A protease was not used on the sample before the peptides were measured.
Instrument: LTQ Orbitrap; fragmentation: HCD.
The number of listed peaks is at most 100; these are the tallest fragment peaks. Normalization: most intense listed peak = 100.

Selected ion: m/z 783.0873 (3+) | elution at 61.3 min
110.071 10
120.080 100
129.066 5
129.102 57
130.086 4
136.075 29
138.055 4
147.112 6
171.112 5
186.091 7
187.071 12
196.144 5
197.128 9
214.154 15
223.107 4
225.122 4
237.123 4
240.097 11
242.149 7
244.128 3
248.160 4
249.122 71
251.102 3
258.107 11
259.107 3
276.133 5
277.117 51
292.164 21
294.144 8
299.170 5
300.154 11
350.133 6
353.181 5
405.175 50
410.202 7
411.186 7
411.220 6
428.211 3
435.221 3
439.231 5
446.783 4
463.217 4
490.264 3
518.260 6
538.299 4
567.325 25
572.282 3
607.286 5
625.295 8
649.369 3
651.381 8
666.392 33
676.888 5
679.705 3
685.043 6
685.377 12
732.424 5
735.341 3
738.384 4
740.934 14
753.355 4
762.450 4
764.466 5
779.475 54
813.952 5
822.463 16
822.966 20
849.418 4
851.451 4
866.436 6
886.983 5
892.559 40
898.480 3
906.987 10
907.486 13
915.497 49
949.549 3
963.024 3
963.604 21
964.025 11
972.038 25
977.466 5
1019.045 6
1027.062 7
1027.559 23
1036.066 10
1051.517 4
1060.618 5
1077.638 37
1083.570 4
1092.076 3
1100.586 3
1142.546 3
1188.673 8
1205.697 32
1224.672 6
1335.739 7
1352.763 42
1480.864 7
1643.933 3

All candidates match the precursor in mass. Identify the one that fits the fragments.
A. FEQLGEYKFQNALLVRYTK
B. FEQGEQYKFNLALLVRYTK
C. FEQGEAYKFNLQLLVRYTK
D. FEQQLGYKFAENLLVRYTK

(A)
How many b and y ions does each candidate match? 26 for A, 14 for B, 13 for C and 14 for D.

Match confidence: secure
Fragment matches: immonium F = 120.080, a2 = 249.122, y1-H2O = 129.102, y6 = 779.475, b2 = 277.117, b3 = 405.175, y15(2+) = 915.497, y11 = 1352.763, y7 = 892.559, y9 = 1077.638, y5 = 666.392, y10 = 1205.697, immonium Y = 136.075, y16(2+) = 972.038, y4 = 567.325, y17-NH3(2+) = 1027.559, YK internal = 292.164, y8 = 963.604, y13(2+) 13C = 822.966, y13(2+) = 822.463, QL-CO internal = 214.154, y12(2+) = 740.934, y15-NH3(2+) 13C = 907.486, GE internal = 187.071, EQ internal = 258.107, EQ-H2O internal = 240.097, LGE internal = 300.154, y17(2+) = 1036.066, y15-NH3(2+) = 906.987, y10-NH3 = 1188.673, y12 = 1480.864, QL internal = 242.149, y11-NH3 = 1335.739, y17-H2O(2+) = 1027.062, y3 = 411.220, GEY internal = 350.133, y1 = 147.112, b4 = 518.260, y9-NH3 = 1060.618, y13-NH3(2+) = 813.952, b8-H2O = 977.466, y14(2+) = 886.983, QLG internal = 299.170, y11(2+) = 676.888, YKF internal = 439.231, LG internal = 171.112, FQ internal = 276.133, y12-NH3(2+) = 732.424, y6-NH3 = 762.450, y1-NH3 = 130.086, LGEY internal = 463.217, y2 = 248.160, y7(2+) = 446.783, y16-H2O(2+) = 963.024, EQLG internal = 428.211, y5-NH3 = 649.369, y13 = 1643.933, a4 = 490.264, b2-H2O = 259.107, b9 = 1142.546, y18(2+) = 1100.586